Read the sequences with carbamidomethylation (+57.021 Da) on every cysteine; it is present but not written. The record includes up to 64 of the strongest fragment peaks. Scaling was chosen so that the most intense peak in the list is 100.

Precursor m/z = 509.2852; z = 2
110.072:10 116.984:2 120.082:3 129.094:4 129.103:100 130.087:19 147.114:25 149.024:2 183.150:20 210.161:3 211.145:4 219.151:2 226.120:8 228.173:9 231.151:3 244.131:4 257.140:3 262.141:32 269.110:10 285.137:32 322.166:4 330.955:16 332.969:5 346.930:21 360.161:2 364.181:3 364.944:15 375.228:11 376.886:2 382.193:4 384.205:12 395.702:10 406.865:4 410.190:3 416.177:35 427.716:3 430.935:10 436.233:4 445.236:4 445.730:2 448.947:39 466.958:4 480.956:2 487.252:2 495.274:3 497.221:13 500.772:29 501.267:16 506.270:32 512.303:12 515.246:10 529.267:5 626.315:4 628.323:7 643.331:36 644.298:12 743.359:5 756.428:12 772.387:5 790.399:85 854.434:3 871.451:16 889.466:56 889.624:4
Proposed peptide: KVFHMLDK
P(correct): 99%
Alternatives: n/a
Chemical formula: C47H76N12O11S | Theoretical neutral mass: 1016.5477 Da | Precursor mass error: +8.0 ppm | Matched intensity: 76% | Backbone bonds with an ion: 7 of 7 | Source protein: Parvalbumin alpha (PVALB, P20472) | Residues: 46-53 | Species: Homo sapiens | Neutral mass: 1016.556 Da
Identified fragments: 110.072 [imm H] | 120.082 [imm F] | 129.103 [y1-H2O] | 130.087 [y1-NH3] | 147.114 [y1] | 210.161 [b2-H2O] | 211.145 [b2-NH3] | 228.173 [b2] | 244.131 [y2-H2O] | 257.140 [int(FH-CO)] | 262.141 [y2] | 269.110 [int(HM)] | 285.137 [int(FH)] | 322.166 [y5 2+] | 360.161 [int(MLD)] | 375.228 [y3] | 382.193 [int(HML)] | 384.205 [int(VFH)] | 395.702 [y6 2+] | 416.177 [int(FHM)] | 427.716 [b7-NH3 2+] | 436.233 [b7 2+] | 445.236 [y7 2+] | 495.274 [b4-NH3] | 497.221 [int(HMLD)] | 500.772 [precursor-NH3 2+] | 506.270 [y4] | 512.303 [b4] | 515.246 [int(VFHM)] | 529.267 [int(FHML)] | 626.315 [b5-NH3] | 643.331 [b5] | 756.428 [b6] | 772.387 [y6-H2O] | 790.399 [y6] | 854.434 [b7-NH3] | 871.451 [b7] | 889.466 [y7]

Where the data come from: Sample source (organism): Homo sapiens. Proteins were subjected to digestion with trypsin. Fragmented by HCD.